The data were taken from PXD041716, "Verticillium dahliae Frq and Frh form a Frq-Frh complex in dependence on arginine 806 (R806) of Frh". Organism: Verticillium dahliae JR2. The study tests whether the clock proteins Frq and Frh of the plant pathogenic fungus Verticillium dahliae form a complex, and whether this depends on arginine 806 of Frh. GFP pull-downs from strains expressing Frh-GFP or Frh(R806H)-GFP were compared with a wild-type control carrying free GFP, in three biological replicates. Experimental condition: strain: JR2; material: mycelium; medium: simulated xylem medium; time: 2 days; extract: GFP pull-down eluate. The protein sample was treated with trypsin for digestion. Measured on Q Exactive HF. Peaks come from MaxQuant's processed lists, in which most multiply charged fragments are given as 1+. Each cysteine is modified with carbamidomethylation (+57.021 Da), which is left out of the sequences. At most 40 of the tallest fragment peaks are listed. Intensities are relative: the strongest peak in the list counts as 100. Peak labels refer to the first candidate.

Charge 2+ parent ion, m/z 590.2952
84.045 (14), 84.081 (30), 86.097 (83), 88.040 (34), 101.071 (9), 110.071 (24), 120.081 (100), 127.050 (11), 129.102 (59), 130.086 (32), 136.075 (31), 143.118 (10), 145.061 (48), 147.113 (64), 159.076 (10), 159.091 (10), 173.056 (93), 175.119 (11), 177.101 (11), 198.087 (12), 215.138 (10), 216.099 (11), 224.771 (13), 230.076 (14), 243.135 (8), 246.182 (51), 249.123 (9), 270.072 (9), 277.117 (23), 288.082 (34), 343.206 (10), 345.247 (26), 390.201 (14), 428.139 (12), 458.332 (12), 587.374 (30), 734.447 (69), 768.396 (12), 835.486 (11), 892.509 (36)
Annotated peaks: imm F = 120.081 | b(2) = 173.056 | imm L/I = 86.097 | y(6) = 734.447 | y(1) = 147.113 | y(1)-H2O = 129.102 | y(2) = 246.182 | a(2) = 145.061 | y(8) = 892.509 | b(3) = 288.082 | a(1) = 88.040 | y(1)-NH3 = 130.086 | y(5) = 587.374 | imm K-NH3 = 84.081 | y(3) = 345.247 | int(FE) = 277.117 | int(GDG) = 230.076 | imm E-H2O = 84.045 | int(FEL) = 390.201 | y(4) = 458.332 | b(5)-H2O = 428.139 | y(7) = 835.486 | int(GT) = 159.076 | int(EL-CO) = 215.138 | int(TF) = 249.123 | b(3)-H2O = 270.072 | int(EL) = 243.135
Best match: DGDGTFELVVK, fairly confident, 90%
Mods: none | Chemical formula: C52H82N12O19 | Mass error: -5.1 ppm | Intensity explained: 84% | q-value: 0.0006 | Residues whose order the peaks leave open: D1-G2